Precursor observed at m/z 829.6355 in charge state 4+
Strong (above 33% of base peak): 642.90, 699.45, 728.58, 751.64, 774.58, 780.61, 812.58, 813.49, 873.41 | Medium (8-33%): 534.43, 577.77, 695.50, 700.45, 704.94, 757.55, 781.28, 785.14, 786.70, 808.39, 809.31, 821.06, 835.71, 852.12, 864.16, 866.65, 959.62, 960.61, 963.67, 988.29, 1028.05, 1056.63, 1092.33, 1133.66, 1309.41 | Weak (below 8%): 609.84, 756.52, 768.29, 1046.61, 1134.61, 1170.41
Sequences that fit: {"[+229.1629]-GAM[+15.9949]M[+15.9949]GC[+57.0215]SNPHPHC[+57.0215]QVWASSFLPDIAQR": "90%"}
Mods: a TMT 6/10/11-plex tag on the N-terminus, oxidation on M3, oxidation on M4, carbamidomethylation on C6 and carbamidomethylation on C13
Monoisotopic mass: 3314.5045 Da
Precursor mass error: +2.5 ppm
Explained intensity: 59%
Bonds covered: 8 of 26
Order taken from the database: G1-Q14, P22-R27
Peak identities: 699.45 (y6), 812.58 (y7), 959.62 (y8), 1046.61 (y9), 1133.66 (y10), 609.84 (b14+++), 963.67 (b15++), 642.90 (b15+++), 1056.63 (b16++), 704.94 (b16+++), 1092.33 (b17++), 728.58 (b17+++), 757.55 (b18+++), 786.70 (b19+++), 835.71 (b20+++), 1309.41 (b21++), 873.41 (b21+++), 700.45 (y6 M+1), 960.61 (y8 M+1), 1134.61 (y10 M+1)

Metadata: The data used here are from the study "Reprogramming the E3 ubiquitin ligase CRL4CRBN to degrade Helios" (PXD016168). Species: Homo sapiens. Conditions of this sample: run type: fraction series; strain: Jurkat; material: cells; health: T-cell acute lymphoblastic leukemia cell line; time: 4 hours; tmt channels: vehicle (DMSO) x3, ALV1 1 µM, ALV2 1 µM; fraction: 22. Enzymatic digestion was performed using trypsin. Peptides were fragmented with CID and the spectra were recorded on Orbitrap Fusion Lumos. Fragments were measured at unit resolution, so match them within 0.5 m/z.